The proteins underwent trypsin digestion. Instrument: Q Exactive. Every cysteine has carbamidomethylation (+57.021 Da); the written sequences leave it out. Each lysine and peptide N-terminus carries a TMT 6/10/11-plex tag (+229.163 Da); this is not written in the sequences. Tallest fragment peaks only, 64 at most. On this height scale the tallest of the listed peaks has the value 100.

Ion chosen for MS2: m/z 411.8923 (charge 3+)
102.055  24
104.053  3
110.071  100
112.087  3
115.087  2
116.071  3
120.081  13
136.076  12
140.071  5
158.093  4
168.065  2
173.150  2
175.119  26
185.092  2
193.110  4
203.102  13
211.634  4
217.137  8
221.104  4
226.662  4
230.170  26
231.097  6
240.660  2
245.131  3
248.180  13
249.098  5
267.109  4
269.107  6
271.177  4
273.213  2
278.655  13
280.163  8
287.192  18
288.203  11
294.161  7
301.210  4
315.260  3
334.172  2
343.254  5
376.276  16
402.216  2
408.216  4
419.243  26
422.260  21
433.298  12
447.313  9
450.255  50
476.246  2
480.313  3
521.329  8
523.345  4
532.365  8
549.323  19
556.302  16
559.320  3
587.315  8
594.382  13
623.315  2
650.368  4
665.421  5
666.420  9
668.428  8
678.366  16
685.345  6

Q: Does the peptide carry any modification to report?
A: None to report.

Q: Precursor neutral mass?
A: 1232.655 Da, obtained as 3 × (m/z − 1.00728).

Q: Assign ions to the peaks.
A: 110.071 immonium H; 450.255 b2; 419.243 y3; 230.170 tag ion; 175.119 y1; 102.055 immonium E; 422.260 a2; 549.323 b3; 287.192 b1; 678.366 b4; 556.302 y4; 278.655 y4^2; 136.076 immonium Y; 288.203 y2; 217.137 MI-28 internal; 521.329 a3; 685.345 y5; 269.107 HM internal; 249.098 EH-18 internal; 158.093 y1-17; 408.216 b5^2; 650.368 a4; 267.109 EH internal; 271.177 y2-17; 104.053 immonium M; 112.087 immonium R-17; 245.131 MI internal; 402.216 y3-17; 334.172 y5-18^2

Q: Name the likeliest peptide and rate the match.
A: GYVEHMIR (99%)

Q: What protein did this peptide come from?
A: Haptoglobin (HP, P19006), residues 24 to 31 (shared; other genes: 2).

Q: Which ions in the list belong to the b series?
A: b1, b2, b3, b4 and b5.

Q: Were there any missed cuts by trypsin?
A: None were missed.

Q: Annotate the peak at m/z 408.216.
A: m/z 408.216, ion b5^2, the first 5 residues (GYVEH), charge 2+.